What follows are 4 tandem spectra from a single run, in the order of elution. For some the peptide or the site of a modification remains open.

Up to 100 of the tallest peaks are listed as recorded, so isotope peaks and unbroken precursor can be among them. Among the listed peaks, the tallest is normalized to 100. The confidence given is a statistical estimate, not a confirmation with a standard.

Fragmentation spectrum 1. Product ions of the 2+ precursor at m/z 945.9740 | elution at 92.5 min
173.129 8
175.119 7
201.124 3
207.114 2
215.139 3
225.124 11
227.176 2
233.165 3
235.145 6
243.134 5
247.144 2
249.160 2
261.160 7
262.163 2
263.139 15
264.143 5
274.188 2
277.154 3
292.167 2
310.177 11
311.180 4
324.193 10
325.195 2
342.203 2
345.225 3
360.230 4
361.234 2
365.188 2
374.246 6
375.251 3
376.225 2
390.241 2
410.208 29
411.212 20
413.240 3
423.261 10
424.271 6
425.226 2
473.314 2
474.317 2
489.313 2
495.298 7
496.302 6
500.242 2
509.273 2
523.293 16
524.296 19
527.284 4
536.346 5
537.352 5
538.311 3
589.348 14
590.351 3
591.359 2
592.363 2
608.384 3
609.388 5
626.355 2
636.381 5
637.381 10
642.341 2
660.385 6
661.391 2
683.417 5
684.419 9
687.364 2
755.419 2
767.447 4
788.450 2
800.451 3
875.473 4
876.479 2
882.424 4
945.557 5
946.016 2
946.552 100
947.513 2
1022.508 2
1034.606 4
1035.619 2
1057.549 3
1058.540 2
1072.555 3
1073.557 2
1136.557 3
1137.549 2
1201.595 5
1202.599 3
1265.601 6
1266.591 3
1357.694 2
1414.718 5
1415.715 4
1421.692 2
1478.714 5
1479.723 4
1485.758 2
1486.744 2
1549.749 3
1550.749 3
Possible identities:
1. [+42.0106]-ISVAGGVENM[+15.9949]SQAPFAVR: fairly confident, 85%
2. none of these: doubtful, 15%
Modified residues: acetylation on the N-terminus and oxidation on M10
Backbone bonds with an ion: 15 of 17
What each peak is: 175.119 -> y1, 215.139 -> a2, 225.124 -> b2-H2O, 243.134 -> b2, 274.188 -> y2, 324.193 -> b3-H2O, 325.195 -> b3-H2O M+1, 342.203 -> b3, 345.225 -> y3, 413.240 -> b4, 509.273 -> b6-H2O, 527.284 -> b6, 589.348 -> y5, 590.351 -> y5 M+1, 591.359 -> y5 M+2, 626.355 -> b7, 660.385 -> y6, 661.391 -> y6 M+1, 788.450 -> y7, 875.473 -> y8, 876.479 -> y8 M+1, 1022.508 -> y9, 1072.555 -> y10-CH4SO, 1073.557 -> y10-CH4SO M+1, 1136.557 -> y10, 1201.595 -> y11-CH4SO, 1202.599 -> y11-CH4SO M+1, 1265.601 -> y11, 1357.694 -> y13-CH4SO, 1414.718 -> y14-CH4SO, 1415.715 -> y14-CH4SO M+1, 1421.692 -> y13, 1478.714 -> y14, 1479.723 -> y14 M+1, 1485.758 -> y15-CH4SO, 1549.749 -> y15, 1550.749 -> y15 M+1

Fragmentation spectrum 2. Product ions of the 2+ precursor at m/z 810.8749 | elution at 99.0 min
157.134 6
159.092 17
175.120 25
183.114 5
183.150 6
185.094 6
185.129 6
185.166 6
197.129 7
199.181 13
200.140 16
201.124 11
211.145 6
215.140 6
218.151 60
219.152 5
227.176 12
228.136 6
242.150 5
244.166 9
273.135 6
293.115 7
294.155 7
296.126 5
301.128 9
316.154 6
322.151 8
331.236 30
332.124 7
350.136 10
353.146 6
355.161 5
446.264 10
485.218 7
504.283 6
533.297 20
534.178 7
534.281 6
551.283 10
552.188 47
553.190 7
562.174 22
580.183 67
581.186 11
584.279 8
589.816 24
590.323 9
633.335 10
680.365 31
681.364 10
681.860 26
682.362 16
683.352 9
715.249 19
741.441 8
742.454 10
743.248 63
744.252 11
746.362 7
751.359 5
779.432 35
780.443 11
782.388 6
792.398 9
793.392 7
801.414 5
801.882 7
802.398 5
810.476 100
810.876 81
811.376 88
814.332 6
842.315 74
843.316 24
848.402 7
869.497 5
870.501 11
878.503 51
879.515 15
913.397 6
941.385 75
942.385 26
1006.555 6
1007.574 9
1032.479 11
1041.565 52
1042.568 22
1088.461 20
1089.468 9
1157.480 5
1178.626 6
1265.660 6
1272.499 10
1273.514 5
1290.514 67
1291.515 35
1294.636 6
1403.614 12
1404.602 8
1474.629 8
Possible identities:
1. C[+39.9949]DPSHYVVFSDLAK: leaning, 75%
2. none of these: doubtful, 25%
What each peak is: 157.134 -> int LA-CO, 185.094 -> int PS, 185.129 -> int LA, 200.140 -> y2-H2O, 201.124 -> y2-NH3, 218.151 -> y2, 219.152 -> y2 M+1, 316.154 -> int SDL, 322.151 -> int PSH, 331.236 -> y3, 332.124 -> int FSD-H2O, 350.136 -> int FSD, 446.264 -> y4, 485.218 -> int PSHY, 533.297 -> y5, 552.188 -> a5, 553.190 -> a5 M+1, 562.174 -> b5-H2O, 580.183 -> b5, 581.186 -> b5 M+1, 589.816 -> y10++, 590.323 -> y10++ M+1, 633.335 -> y11++, 680.365 -> y6, 681.364 -> y6 M+1, 681.860 -> y12++, 682.362 -> y12++ M+1, 683.352 -> int PSHYVV, 715.249 -> a6, 743.248 -> b6, 744.252 -> b6 M+1, 779.432 -> y7, 810.876 -> precursor++, 811.376 -> precursor++ M+1, 842.315 -> b7, 843.316 -> b7 M+1, 878.503 -> y8, 913.397 -> a8, 941.385 -> b8, 942.385 -> b8 M+1, 1041.565 -> y9, 1042.568 -> y9 M+1, 1088.461 -> b9, 1089.468 -> b9 M+1, 1157.480 -> b10-H2O, 1178.626 -> y10, 1265.660 -> y11, 1272.499 -> b11-H2O, 1290.514 -> b11, 1291.515 -> b11 M+1, 1403.614 -> b12, 1474.629 -> b13

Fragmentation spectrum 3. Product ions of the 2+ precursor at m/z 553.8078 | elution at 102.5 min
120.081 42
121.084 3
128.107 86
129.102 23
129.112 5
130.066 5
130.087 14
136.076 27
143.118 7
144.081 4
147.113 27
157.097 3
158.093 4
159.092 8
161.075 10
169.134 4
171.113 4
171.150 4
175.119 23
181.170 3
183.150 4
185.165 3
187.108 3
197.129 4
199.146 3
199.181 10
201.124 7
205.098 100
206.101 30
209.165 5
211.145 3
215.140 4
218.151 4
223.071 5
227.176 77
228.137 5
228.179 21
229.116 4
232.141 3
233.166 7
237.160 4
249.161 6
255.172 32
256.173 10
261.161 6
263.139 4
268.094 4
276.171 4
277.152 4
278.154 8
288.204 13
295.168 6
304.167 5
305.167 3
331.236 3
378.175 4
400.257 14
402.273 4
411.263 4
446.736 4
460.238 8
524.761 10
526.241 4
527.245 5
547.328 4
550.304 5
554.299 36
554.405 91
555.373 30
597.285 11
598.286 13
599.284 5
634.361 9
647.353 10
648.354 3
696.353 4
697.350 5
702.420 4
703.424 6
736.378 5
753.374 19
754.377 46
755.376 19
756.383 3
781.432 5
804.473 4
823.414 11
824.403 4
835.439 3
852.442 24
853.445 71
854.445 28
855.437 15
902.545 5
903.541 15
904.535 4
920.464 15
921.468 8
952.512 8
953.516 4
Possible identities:
1. [+42.0106]-LVVGVAMYGR: fairly confident, 85%
2. none of these: doubtful, 15%
Modified residues: acetylation on the N-terminus
Backbone bonds with an ion: 7 of 9
What each peak is: 128.107 -> a1, 129.112 -> a1 M+1, 136.076 -> Y immonium, 158.093 -> y1-NH3, 175.119 -> y1, 227.176 -> a2, 228.137 -> int GVA, 228.179 -> a2 M+1, 232.141 -> y2, 237.160 -> b2-H2O, 255.172 -> b2, 256.173 -> b2 M+1, 378.175 -> y3-NH3, 411.263 -> b4, 526.241 -> y4, 597.285 -> y5, 696.353 -> y6, 753.374 -> y7, 852.442 -> y8

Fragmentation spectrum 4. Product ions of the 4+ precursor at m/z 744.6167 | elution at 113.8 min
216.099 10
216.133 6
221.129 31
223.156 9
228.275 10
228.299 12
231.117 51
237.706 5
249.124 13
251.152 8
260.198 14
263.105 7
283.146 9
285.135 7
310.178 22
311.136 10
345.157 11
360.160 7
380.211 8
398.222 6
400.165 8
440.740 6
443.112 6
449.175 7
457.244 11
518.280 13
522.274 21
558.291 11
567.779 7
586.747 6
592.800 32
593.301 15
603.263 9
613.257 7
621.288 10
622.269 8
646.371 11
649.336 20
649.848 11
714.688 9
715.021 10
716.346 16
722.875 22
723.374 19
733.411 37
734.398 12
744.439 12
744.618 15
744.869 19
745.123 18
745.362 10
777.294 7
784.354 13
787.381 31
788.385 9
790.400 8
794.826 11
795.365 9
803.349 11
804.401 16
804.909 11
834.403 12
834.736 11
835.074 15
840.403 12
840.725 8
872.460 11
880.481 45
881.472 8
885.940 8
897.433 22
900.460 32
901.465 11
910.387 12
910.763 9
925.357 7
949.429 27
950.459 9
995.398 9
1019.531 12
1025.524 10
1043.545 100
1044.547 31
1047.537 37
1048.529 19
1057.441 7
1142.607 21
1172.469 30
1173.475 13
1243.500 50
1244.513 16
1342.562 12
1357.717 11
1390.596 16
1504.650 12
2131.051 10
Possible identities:
1. MRDEAIALFHLFYYAK[+57.0215]DFETFYK: leaning, 75%
2. none of these: doubtful, 25%
What each peak is: 310.178 -> y2, 398.222 -> int LFH, 457.244 -> y3, 558.291 -> y4, 567.779 -> y8++, 592.800 -> b10++, 593.301 -> b10++ M+1, 603.263 -> b5, 649.336 -> b11++, 714.688 -> b17+++, 715.021 -> b17+++ M+1, 716.346 -> b6, 722.875 -> b12++, 723.374 -> b12++ M+1, 744.618 -> precursor++++, 744.869 -> precursor++++ M+1, 745.123 -> precursor++++ M+2, 787.381 -> b7, 788.385 -> b7 M+1, 804.401 -> b13++, 804.909 -> b13++ M+1, 834.403 -> y6, 840.403 -> b20+++, 885.940 -> b14++, 900.460 -> b8, 901.465 -> b8 M+1, 949.429 -> y7, 1019.531 -> a9, 1047.537 -> b9

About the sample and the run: The sample material stems from Bombyx mori. Sample conditions: material: whole animal; time: pupa, day 3 post-pupation; stage: pupa. The digestion used trypsin. Fragmentation was carried out by HCD, with Orbitrap Exploris 480 as the instrument.